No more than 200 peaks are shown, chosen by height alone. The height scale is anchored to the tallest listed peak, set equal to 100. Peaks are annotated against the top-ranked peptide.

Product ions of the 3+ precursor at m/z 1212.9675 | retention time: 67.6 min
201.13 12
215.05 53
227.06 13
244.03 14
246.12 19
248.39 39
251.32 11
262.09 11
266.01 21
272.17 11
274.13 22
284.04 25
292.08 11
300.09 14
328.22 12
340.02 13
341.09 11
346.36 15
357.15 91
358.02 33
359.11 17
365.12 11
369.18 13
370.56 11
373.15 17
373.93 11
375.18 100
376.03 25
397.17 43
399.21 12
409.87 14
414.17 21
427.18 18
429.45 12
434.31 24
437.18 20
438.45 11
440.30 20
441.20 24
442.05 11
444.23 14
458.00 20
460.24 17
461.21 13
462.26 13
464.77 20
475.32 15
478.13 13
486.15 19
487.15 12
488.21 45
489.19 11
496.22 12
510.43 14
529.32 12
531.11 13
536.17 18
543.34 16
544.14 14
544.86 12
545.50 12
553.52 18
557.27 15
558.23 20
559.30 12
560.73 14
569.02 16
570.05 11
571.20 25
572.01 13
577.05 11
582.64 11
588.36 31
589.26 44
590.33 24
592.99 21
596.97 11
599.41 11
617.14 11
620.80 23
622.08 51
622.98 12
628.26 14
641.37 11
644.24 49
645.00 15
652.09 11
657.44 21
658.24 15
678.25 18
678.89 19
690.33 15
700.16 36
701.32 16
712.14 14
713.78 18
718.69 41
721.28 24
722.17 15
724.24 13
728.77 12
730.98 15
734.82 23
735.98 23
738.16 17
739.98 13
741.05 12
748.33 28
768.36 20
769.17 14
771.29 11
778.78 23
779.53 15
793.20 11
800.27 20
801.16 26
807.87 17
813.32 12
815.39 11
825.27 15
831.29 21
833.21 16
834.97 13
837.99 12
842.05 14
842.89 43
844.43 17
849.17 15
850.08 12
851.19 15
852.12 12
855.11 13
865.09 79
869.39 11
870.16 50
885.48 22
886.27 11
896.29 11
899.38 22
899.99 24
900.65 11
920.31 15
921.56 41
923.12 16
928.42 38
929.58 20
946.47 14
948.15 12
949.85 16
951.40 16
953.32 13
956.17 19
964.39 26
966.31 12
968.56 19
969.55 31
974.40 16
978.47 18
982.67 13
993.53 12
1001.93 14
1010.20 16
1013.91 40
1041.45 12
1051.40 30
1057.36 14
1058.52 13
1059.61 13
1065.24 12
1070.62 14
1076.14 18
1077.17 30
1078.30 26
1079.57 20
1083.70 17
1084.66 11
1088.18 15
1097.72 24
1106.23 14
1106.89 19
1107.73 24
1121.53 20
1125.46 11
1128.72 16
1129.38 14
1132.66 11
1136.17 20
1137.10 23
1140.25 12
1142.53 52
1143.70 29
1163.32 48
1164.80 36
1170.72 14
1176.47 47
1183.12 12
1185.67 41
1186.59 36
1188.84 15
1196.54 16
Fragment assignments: 248.39 y2 +TK | 434.31 y3 +W | 644.24 y5 +PI | 928.42 y7 +QR | 1128.72 y9 +AE | 1185.67 y10 +G | 622.08 y11 2+ +G | 1106.23 y21 2+ | 215.05 b2 +LT | 375.18 b3 +C(+57.02) | 488.21 b4 +L | 589.26 b5 +T | 1176.47 b10 | 357.15 b3-H2O | 376.03 b3 iso1 | 489.19 b4 iso1 | 929.58 y7 iso1 | 1186.59 y10 iso1
Peptide call: LTC(+57.02)LTEMLDVHLADALIGDSLIGGAEQRPIWTK, probability 0.99
Molecular formula: C160H262N42O50S2
Mass error: +3.2 ppm
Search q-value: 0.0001
Species: Bacillus subtilis
Measured neutral mass: 3635.881 Da
Residues the ladder does not order: L1-T2, E6-V10, H11-L12, A13-I22, A25-E26, Q27-R28, P29-I30, T32-K33

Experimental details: The material is from Bacillus subtilis subsp. subtilis NCIB 3610 = ATCC 6051 = DSM 10. Conditions of this sample: strain: NCIB 3610; material: pellicle biofilm cells; time: 32 h. Proteolysis was carried out with trypsin. Precursor fragmentation: HCD. Fragment tolerance: 0.5 m/z.